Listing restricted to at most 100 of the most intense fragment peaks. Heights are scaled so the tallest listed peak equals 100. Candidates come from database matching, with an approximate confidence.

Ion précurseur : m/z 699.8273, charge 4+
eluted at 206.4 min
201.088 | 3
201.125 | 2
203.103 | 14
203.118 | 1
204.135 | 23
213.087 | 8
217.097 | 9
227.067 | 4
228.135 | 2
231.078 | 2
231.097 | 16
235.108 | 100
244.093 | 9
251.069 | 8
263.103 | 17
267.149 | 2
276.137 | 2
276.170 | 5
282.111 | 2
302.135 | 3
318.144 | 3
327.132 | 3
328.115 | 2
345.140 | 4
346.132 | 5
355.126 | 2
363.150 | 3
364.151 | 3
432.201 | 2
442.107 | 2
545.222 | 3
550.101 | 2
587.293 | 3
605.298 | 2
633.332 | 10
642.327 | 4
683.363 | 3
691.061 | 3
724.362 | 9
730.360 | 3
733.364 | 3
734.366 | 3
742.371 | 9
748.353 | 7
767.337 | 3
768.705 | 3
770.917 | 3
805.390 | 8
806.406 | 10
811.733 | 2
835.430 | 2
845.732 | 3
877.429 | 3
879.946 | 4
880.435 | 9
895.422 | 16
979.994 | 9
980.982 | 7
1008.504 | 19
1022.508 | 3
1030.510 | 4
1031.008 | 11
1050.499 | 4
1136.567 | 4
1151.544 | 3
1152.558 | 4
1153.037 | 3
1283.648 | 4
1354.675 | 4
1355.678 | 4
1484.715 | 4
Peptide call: DFTEDQTAEFKEAFQLFDRTGDGK at M+1 (good)
Mods: none | Calculated mass: 2794.2722 Da | Bond coverage: 15 of 23 | Source protein: Myosin light polypeptide 6 (MYL6, P60660) | Location: 3-26 | Protein's organism: Homo sapiens | Neutral mass: 2795.280 Da (M+1 peak) | Residues the ladder does not order: D1-F2, E4-Q6, A8-E9, R19-D22, G23-K24
What each peak is: 235.108 (a2), 204.135 (y2), 1008.504 (y9), 263.103 (b2), 895.422 (y8), 231.097 (internal TE), 203.103 (internal TE-CO), 1031.008 (y18^2 M+1), 633.332 (y6), 806.406 (y14^2), 979.994 (y17^2), 244.093 (internal DQ), 742.371 (y13^2), 213.087 (internal TE-H2O), 748.353 (y7), 276.170 (internal FK), 1030.510 (y18^2), 879.946 (y15^2), 1136.567 (y10), 345.140 (internal DQT), 1283.648 (y11), 1355.678 (y12 M+1), 1354.675 (y12), 642.327 (y11^2), 302.135 (y3-NH3), 730.360 (y7-H2O), 327.132 (internal DQT-H2O), 364.151 (b3), 877.429 (y8-H2O), 733.364 (y13-H2O^2), 201.088 (internal AE), 276.137 (internal FQ)

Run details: Species sampled: Homo sapiens. Sample details: material: colon mucosa biopsy; clinical group: rheumatoid arthritis, gastrointestinal healthy; method: label-free LC-MS/MS, Q Exactive Plus, positive DDA. The spectra were recorded with HCD fragmentation.